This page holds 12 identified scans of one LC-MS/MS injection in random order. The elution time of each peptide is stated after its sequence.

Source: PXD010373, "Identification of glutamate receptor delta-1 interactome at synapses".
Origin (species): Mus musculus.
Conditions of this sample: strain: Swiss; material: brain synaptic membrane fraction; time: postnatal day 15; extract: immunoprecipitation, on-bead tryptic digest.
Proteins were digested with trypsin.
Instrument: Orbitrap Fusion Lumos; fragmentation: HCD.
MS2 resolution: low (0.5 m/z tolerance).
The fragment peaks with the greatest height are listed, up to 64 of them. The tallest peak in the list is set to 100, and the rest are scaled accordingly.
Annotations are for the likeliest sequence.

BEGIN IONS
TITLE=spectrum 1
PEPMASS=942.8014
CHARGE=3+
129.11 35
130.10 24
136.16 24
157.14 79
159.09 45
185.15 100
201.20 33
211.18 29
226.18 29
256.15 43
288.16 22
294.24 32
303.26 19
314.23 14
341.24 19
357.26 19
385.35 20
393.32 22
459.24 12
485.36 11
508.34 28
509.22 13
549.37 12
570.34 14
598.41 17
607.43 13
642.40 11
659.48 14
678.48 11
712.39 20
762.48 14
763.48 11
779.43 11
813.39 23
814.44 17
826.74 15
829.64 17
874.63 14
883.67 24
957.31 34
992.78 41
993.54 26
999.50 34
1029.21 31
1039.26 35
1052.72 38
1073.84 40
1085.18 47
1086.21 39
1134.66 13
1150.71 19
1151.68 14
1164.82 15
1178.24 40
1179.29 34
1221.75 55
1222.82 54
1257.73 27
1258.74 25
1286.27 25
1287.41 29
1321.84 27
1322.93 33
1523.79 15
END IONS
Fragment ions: y2 +FK 294.24; y3 +V 393.32; y4 +D 508.34; y5 +V 607.43; y6 +A 678.48; y7 +T 779.43; y10 +ENQ 1150.71; y14 1523.79; y16++ +LE 883.67; y17++ +F 957.31; y18++ +A 992.78; y20++ +NA 1085.18; y21++ +W 1178.24; y22++ +S 1221.75; y23++ +E 1286.27; y24++ +A 1321.84; b2 +AL 185.15; b3 +A 256.15; b4 +E 385.35; y1-H2O 129.11; y16-H2O++ 874.63; a2 157.14; a4 357.26; y14++ or y7-NH3 762.48; W immonium 159.09; y4 13C 509.22; y10 13C 1151.68
Top hit: ALAESWNAAFLESSAKENQTAVDVFK (near certain)
Elution time: 76.3 minutes

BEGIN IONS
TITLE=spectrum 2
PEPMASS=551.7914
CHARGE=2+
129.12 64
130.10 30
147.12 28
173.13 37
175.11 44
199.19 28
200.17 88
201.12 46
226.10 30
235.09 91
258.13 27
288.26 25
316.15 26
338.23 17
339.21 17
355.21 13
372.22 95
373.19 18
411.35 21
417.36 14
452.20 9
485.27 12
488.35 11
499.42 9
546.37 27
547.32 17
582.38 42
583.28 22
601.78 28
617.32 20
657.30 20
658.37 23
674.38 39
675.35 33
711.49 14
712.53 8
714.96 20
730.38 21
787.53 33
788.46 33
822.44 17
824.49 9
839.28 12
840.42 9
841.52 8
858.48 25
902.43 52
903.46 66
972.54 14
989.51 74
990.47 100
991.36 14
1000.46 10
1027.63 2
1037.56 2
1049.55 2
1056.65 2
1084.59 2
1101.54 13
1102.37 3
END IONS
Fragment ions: y1 +R 175.11; y2 +L 288.26; y3 +E 417.36; y4 +E 546.37; y5 +Q 674.38; y6 +L 787.53; y7 +D 902.43; y7++ 452.20; y8 +S 989.51; b3 +ISD 316.15; y5-NH3 657.30; a2 173.13; a6 658.37
Top hit: ISDLQEELR (near certain)
Elution time: 27.3 minutes

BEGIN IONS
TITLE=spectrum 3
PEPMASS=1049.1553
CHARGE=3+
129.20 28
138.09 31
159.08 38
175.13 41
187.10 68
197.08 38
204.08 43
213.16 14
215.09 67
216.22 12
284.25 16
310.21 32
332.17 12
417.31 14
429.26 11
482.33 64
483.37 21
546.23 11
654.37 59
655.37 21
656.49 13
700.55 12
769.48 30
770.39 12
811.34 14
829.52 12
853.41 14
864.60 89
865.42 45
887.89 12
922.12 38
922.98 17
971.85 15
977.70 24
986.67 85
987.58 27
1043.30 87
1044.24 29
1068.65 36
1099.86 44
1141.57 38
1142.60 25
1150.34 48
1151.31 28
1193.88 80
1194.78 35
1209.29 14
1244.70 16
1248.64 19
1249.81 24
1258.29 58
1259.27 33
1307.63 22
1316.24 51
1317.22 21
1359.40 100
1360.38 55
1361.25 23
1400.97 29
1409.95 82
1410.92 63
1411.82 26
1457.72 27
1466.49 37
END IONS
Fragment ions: y1 +R 175.13; y3++ +IH 213.16; y4 +G 482.33; y6 +GD 654.37; y7 +D 769.48; y11 1141.57; y17++ 864.60; y18++ +D 922.12; y19++ +E 986.67; y21++ +LI 1099.86; y22++ +T 1150.34; y23++ +S 1193.88; y24++ +E 1258.29; y26++ +SD 1359.40; y27++ +T 1409.95; y28++ +L 1466.49; b2 +LT 215.09; b4 +LT 429.26; b3-H2O 310.21; b8-H2O 829.52; a2 187.10; y4 13C 483.37; y6 13C 655.37; y7 13C 770.39; y11 13C 1142.60
Top hit: LTLTSDESTLIEDGNGRSDGSLDDGDGIHR (near certain)
Elution time: 48.3 minutes

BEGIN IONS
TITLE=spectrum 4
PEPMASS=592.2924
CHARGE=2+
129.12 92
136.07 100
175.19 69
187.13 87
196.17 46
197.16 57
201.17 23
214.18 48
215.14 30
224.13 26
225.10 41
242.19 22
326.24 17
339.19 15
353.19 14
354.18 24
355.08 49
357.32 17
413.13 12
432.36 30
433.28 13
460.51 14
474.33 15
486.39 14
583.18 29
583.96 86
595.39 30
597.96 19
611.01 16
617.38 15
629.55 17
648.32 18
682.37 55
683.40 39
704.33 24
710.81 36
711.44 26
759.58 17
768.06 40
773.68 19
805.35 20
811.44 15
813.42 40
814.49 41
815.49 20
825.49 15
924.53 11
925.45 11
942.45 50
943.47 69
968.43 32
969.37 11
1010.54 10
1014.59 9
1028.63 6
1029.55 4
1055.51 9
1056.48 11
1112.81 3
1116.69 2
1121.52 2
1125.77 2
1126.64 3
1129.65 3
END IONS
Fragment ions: y1 +R 175.19; y4 +GTV 432.36; y5 +Y 595.39; y6 +S 682.37; y7 +M 813.42; y8 +E 942.45; y9 +L 1055.51; b2 +QL 242.19; y3-H2O 357.32; y8-NH3 925.45; b2-H2O 224.13; b2-NH3 225.10; b3-H2O 353.19; b3-NH3 354.18; a2 214.18; a4 474.33; prec-H2O++ 583.18; Y immonium 136.07
Top hit: QLEMSYGTVR (near certain)
Elution time: 27.8 minutes

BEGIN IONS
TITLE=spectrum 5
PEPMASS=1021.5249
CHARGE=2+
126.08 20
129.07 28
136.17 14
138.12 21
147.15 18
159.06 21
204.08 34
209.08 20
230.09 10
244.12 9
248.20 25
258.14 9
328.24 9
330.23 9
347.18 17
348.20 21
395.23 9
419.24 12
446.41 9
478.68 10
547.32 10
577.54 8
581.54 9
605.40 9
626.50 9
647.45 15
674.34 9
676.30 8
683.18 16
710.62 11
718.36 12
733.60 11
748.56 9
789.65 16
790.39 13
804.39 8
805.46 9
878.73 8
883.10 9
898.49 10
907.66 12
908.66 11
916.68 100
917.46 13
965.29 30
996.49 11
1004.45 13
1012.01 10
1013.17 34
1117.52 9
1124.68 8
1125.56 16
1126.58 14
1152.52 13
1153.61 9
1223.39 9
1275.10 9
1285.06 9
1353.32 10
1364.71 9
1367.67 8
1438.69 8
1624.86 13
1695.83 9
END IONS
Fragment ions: y1 +K 147.15; y2 +T 248.20; y3 +V 347.18; y4 +V 446.41; y5 +T 547.32; y11 1125.56; y18++ 916.68; b3 +LPH 348.20; b4 +A 419.24; b6 +GE 605.40; b7 +A 676.30; b8 +Q 804.39; b9 +L 917.46; b10 +S 1004.45; b13++ +GTM 647.45; b14 +A 1364.71; b15++ +M 748.56; b17 +TV 1695.83; y1-H2O 129.07; b3-H2O or y3-NH3 330.23; y11 13C 1126.58
Top hit: LPHAGEAQLSGTMAMTVVTK (near certain)
Elution time: 45.6 minutes

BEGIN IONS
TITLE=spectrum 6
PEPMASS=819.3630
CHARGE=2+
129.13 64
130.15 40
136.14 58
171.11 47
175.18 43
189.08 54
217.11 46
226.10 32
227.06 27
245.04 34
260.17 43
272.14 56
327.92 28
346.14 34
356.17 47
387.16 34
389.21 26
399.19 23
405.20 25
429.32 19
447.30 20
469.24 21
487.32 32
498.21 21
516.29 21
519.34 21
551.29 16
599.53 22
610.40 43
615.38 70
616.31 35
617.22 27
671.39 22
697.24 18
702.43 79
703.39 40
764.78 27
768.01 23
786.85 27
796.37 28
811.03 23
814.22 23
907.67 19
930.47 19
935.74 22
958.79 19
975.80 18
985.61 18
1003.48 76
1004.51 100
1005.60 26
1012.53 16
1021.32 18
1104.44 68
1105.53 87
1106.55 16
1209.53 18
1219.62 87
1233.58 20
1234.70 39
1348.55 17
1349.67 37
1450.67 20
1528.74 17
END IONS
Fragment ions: y2 +LK 260.17; y3 +E 389.21; y5 +PE 615.38; y6 +S 702.43; y8 +WD 1003.48; y9 +T 1104.44; y10 +E 1233.58; y11 +D 1348.55; b2 +ST 189.08; b4 +TD 405.20; y1-H2O 129.13; b2-H2O 171.11; b3-H2O 272.14; b4-H2O 387.16; b5-H2O 516.29; y5 13C 616.31; y6 13C 703.39
Top hit: STTDETWDSPEELK (near certain)
Elution time: 35.3 minutes

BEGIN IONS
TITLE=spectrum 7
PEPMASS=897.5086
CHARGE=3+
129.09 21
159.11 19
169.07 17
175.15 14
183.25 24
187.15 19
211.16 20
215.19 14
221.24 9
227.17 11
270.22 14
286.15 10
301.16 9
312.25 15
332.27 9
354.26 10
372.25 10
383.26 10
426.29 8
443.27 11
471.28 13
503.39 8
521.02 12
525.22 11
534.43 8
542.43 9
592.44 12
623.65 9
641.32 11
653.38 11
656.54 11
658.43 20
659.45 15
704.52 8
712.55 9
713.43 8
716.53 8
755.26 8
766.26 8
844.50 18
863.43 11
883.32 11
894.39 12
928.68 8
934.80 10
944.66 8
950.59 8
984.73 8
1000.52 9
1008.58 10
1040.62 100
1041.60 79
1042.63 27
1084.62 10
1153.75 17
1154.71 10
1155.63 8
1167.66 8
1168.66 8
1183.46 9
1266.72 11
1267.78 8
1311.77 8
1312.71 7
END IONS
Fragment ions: y1 +R 175.15; y6 658.43; y8 +GE 844.50; y10 +PV 1040.62; y10++ 521.02; y11 +L 1153.75; y12 +L 1266.72; b2 +AG 129.09; b4 +AT 301.16; b5 +A 372.25; b6 +V 471.28; b12 1084.62; b13++ +V 592.44; b14 +Q 1311.77; b14++ 656.54; b5-H2O 354.26; a6 443.27; b8-H2O or y6-NH3 641.32; y10 13C 1041.60; y11 13C 1154.71; y12 13C 1267.78; b14 13C 1312.71
Top hit: AGATAVSTPLTNVQILLPVGEPVTSVR (near certain)
Elution time: 97.7 minutes

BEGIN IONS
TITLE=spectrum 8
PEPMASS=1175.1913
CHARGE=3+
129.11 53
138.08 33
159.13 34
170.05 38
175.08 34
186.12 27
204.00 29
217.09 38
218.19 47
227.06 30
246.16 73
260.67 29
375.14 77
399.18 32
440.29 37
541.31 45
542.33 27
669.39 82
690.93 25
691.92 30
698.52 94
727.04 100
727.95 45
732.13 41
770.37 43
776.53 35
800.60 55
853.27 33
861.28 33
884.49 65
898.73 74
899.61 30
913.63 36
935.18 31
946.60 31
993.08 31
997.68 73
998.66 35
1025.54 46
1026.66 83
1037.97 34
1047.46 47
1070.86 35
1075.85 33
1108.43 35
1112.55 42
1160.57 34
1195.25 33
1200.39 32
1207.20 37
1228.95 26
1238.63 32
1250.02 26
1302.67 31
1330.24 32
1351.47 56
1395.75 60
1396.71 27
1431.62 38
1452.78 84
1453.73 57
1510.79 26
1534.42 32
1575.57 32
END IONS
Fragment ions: y1 +R 175.08; y3 +HQ 440.29; y4 +T 541.31; y6 +GA 669.39; y7 +T 770.37; y8 +N 884.49; y9 +L 997.68; y10 +D 1112.55; y12 +PW 1395.75; y13 +G 1452.78; y13++ 727.04; y14++ +V 776.53; y16++ +PF 898.73; y19++ +PEA 1047.46; y20+++ +T 732.13; y24++ 1302.67; y25++ +P 1351.47; y29++ 1575.57; b2 +NM 246.16; b3 +E 375.14; b13 1431.62; b17++ 913.63; b14-H2O 1510.79; a2 218.19; y19+++ or y12++ 698.52; W immonium 159.13; y12 13C 1396.71; y13 13C 1453.73
Top hit: NMEMSETPESHGTPEAPFVGPWDLNTGATHQR (near certain)
Elution time: 61.0 minutes

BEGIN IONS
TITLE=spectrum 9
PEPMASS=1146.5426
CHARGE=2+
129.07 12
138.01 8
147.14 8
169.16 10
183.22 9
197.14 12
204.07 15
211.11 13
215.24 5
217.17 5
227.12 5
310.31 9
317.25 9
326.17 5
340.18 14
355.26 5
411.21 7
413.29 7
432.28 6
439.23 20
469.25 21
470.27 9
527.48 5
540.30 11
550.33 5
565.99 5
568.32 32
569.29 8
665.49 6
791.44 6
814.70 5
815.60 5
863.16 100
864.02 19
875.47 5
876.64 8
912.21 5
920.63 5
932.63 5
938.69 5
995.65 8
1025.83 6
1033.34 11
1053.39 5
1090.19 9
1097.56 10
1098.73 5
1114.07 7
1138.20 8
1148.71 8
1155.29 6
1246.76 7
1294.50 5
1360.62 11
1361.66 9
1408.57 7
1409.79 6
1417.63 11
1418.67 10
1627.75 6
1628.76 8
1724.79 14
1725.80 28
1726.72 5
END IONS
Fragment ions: y1 +K 147.14; y2 +G 204.07; y3 +L 317.25; y4 +D 432.28; y7 +EDD 791.44; y12 1360.62; y13 +G 1417.63; y15 +PL 1627.75; y16 +P 1724.79; y16++ 863.16; b2 +VP 197.14; b3 +L 310.31; b4 +E 439.23; b5 +E 568.32; b6 +P 665.49; b8 +PL 875.47; b9 +G 932.63; y1-H2O 129.07; b5-H2O 550.33; a2 169.16; a4 411.21; a5 540.30; b5 13C 569.29; y12 13C 1361.66; y13 13C 1418.67; y15 13C 1628.76
Top hit: VPLEEPPLGPDVEEEDDDLGK (near certain)
Elution time: 65.6 minutes

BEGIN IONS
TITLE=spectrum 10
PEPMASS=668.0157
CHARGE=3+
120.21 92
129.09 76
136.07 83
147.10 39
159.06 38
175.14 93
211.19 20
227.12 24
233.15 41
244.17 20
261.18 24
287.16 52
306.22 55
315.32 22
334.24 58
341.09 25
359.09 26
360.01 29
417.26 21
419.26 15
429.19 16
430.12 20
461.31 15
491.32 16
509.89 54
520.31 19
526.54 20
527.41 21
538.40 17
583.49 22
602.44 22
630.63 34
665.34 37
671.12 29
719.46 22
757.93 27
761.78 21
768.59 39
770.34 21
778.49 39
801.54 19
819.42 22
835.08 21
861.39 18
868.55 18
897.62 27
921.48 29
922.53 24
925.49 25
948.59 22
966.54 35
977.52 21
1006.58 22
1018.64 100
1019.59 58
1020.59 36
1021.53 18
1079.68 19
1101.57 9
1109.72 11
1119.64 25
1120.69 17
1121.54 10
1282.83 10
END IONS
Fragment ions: y1 +K 147.10; y5 602.44; y8 +GFD 921.48; y8++ 461.31; y9 +P 1018.64; y9++ 509.89; y10 +T 1119.64; y11 +Y 1282.83; y14++ +GDT 778.49; y15++ +L 835.08; b2 +FW 334.24; y1-H2O 129.09; b3-H2O 429.19; a2 306.22; a3 419.26; F immonium 120.21; Y immonium 136.07; W immonium 159.06; y9 13C 1019.59; y10 13C 1120.69
Top hit: FWLGDTYTPGFDTLLKK (near certain)
Elution time: 83.2 minutes

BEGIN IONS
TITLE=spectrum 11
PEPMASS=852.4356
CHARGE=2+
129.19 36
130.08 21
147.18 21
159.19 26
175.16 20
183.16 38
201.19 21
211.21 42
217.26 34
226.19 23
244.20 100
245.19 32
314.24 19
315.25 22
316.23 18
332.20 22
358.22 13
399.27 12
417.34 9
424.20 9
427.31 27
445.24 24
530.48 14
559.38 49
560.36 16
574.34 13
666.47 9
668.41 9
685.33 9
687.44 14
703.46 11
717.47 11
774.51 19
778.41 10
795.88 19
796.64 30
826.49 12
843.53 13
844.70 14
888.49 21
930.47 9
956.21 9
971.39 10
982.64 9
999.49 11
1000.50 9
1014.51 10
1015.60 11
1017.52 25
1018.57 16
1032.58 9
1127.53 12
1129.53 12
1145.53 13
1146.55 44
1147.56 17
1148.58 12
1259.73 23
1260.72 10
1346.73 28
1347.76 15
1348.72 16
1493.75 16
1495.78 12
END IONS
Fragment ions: y1 +K 147.18; y2 +P 244.20; y3 +A 315.25; y5 +PF 559.38; y7 +GT 717.47; y8 +G 774.51; y9 +N 888.49; y10 +E 1017.52; y11 +E 1146.55; y12 +L 1259.73; y13 +S 1346.73; y14 +F 1493.75; y15++ +P 795.88; b2 +LP 211.21; b3 +F 358.22; b6 +SLE 687.44; b8 +EN 930.47; b11 +GGT 1145.53; y1-H2O 129.19; y2-H2O 226.19; y10-H2O 999.49; y11-NH3 1129.53; b4-H2O 427.31; b11-H2O 1127.53; a2 183.16; a4 417.34; prec-H2O++ 843.53; y5 13C 560.36; y10 13C 1018.57; y11 13C 1147.56; y12 13C 1260.72; y13 13C 1347.76
Top hit: LPFSLEENGGTPFAPK (near certain)
Elution time: 68.5 minutes

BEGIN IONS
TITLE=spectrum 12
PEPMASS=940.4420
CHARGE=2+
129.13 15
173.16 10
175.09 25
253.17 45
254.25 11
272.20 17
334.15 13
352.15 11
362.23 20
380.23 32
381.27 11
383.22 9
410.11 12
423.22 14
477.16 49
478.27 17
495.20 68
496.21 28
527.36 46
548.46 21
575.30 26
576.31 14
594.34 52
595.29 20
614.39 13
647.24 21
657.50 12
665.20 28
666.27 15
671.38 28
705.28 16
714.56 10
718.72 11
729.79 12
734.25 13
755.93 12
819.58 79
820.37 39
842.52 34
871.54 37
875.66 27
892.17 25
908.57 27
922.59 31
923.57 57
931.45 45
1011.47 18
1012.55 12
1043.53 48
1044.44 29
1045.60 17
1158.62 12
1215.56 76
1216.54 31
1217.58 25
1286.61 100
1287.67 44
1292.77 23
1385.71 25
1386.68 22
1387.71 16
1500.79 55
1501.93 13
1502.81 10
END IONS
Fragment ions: y1 +R 175.09; y5 527.36; y6 +S 614.39; y7 +G 671.38; y9 +SL 871.54; y11 +GD 1043.53; y12 +D 1158.62; y13 +G 1215.56; y14 +A 1286.61; y15 +V 1385.71; y16 +D 1500.79; y17++ +H 819.58; b3 +EIH 380.23; b4 +D 495.20; b5 +V 594.34; b3-H2O 362.23; b4-H2O 477.16; a3 352.15; prec-H2O++ 931.45; b3 13C 381.27; b4-H2O 13C 478.27; b4 13C 496.21; b5 13C 595.29; y11 13C 1044.44; y13 13C 1216.54; y14 13C 1287.67; y15 13C 1386.68; y16 13C 1501.93
Top hit: EIHDVAGDGDSLGSPGPTR (near certain)
Elution time: 15.6 minutes